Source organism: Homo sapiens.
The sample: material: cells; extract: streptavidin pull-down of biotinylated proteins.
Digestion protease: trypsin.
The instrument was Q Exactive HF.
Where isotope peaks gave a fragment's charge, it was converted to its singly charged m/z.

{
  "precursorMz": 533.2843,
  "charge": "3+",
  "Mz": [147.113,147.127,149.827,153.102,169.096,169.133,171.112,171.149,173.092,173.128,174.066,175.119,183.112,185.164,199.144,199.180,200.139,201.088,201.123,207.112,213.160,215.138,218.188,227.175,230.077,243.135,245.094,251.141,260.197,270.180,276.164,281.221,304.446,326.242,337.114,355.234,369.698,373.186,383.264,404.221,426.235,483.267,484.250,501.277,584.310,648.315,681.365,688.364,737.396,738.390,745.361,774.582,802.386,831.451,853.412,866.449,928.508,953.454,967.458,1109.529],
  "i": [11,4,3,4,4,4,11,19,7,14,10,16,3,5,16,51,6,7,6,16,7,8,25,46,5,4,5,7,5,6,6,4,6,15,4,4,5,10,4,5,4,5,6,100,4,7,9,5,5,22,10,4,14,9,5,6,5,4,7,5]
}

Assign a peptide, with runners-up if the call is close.
ILVVAANDGPM[+15.9949]PQTR [high, 99%]

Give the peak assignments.
175.119 y1, 276.164 y2, 404.221 y3, 501.277 y4, 251.141 y4^2+, 648.315 y5, 745.361 y6, 373.186 y6^2+, 802.386 y7, 227.175 b2, 326.242 b3, 483.267 y4-H2O, 484.250 y4-NH3, 584.310 y5-CH4SO, 681.365 y6-CH4SO, 738.390 y7-CH4SO, 853.412 y8-CH4SO, 967.458 y9-CH4SO, 1109.529 y11-CH4SO, 199.180 a2, 171.112 int(VA), 171.149 int(VV-CO), 185.164 int(LV-CO), 199.144 int(VV), 213.160 int(LV), 230.077 int(ND), 245.094 int(PM[+15.9949]), 270.180 int(VVA), 383.264 int(LVVA)